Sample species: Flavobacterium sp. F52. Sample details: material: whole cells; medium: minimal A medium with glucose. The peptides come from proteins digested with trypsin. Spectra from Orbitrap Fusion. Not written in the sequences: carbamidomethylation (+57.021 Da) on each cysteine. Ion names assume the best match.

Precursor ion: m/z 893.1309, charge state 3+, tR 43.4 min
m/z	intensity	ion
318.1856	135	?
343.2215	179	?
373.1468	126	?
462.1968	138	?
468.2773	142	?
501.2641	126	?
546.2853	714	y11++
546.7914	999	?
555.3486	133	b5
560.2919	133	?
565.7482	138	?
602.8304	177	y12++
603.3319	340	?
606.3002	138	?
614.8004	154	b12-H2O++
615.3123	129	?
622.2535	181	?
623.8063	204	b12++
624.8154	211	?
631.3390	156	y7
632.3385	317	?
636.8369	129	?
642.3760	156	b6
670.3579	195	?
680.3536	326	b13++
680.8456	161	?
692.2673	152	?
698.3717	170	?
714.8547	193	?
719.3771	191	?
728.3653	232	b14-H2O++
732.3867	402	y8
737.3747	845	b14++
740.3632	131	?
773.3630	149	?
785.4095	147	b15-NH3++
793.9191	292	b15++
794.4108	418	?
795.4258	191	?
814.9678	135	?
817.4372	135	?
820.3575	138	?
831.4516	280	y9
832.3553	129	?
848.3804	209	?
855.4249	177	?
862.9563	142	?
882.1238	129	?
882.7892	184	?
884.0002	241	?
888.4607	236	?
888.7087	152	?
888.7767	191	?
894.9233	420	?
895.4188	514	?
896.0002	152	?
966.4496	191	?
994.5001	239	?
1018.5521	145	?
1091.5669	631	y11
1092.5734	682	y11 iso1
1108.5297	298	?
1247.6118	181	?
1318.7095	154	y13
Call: AKIELSSSAETEINLPYVTATASGPK
Certainty: good
PTMs: none | Calculated monoisotopic mass: 2676.3858 Da | Explained intensity: 37% | Cleavages seen: 9 of 25 | Observed mass: 2676.371 Da | Order taken from the database: A1-L5, S7-E12, P16-Y17, A20-K26